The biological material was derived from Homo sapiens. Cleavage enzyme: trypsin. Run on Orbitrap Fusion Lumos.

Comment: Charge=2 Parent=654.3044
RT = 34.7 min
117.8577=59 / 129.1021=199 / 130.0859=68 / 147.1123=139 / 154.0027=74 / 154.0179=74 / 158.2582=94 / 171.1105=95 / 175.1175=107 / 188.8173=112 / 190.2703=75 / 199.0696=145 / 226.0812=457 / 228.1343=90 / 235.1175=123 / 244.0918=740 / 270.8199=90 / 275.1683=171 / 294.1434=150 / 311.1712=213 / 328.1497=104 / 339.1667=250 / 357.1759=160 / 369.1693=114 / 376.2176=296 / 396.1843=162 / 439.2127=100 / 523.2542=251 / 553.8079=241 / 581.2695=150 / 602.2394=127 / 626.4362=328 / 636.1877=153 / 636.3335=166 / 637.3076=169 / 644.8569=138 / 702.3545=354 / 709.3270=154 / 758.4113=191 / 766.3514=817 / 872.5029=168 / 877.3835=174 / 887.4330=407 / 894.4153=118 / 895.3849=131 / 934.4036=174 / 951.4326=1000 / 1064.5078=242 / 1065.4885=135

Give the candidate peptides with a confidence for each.
  ENLGQGWM(+15.99)TQK, confident

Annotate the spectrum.
147.11 = y1 | 275.17 = y2 | 376.22 = y3 | 523.25 = y4 | 709.33 = y5 | 766.35 = y6 | 894.42 = y7 | 951.43 = y8 | 1064.51 = y9 | 244.09 = b2 | 357.18 = b3 | 129.10 = y1-H2O | 130.09 = y1-NH3 | 702.35 = y6-CH4SO | 877.38 = y7-NH3 | 887.43 = y8-CH4SO | 934.40 = y8-NH3 | 226.08 = b2-H2O | 339.17 = b3-H2O | 396.18 = b4-H2O | 581.27 = b6-H2O | 171.11 = int(LG) | 228.13 = int(NL)